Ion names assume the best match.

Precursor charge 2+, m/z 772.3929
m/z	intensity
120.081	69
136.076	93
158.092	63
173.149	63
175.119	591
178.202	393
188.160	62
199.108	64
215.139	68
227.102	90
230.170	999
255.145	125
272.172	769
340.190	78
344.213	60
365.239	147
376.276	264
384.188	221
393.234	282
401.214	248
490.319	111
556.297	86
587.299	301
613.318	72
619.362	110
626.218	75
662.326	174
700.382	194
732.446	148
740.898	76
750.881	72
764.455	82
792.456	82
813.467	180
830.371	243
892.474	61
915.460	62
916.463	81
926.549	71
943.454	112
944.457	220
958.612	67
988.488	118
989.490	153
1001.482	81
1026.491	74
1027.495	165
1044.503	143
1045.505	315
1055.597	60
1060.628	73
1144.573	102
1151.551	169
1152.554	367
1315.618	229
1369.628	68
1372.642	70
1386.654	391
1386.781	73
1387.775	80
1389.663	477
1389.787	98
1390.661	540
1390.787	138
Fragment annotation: 175.119 y1 +R; 401.214 y3 +PE; 988.488 y9; 1151.551 y10 +Y; 393.234 b1 +[TMT6plex]-Y; 556.297 b2 +Y; 613.318 b3 +G; 830.371 b5 +C[Carbamidomethyl]G; 943.454 b6 +L; 1044.503 b7 +T; 158.092 y1-NH3; 384.188 y3-NH3; 1026.491 b7-H2O; 365.239 a1; 915.460 a6; 136.076 imm. Y; 230.170 cleaved tag
Rank 1: [TMT6plex]-YYGC[Carbamidomethyl]GLTVPER - 98%
Modifications: a TMT 6/10/11-plex tag on the N-terminus and carbamidomethylation on C4; Chemical formula: C66[13C]4H107N16[15N]O20S; Calculated mass: 1542.7704 Da; Intensity explained: 33%; Backbone bonds with an ion: 8 of 10; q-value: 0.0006

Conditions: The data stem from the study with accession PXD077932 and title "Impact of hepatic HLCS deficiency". organism=Mus musculus. Recorded for this sample: run type: fraction series; material: liver; genotype: Hlcs floxed; time: 24 h fasted; tmt mix: eGFP-injected control and iCre-injected Hlcs liver knockout; fraction: 13. The digesting enzyme was trypsin. Precursors were fragmented using HCD; instrument: Orbitrap Fusion Lumos.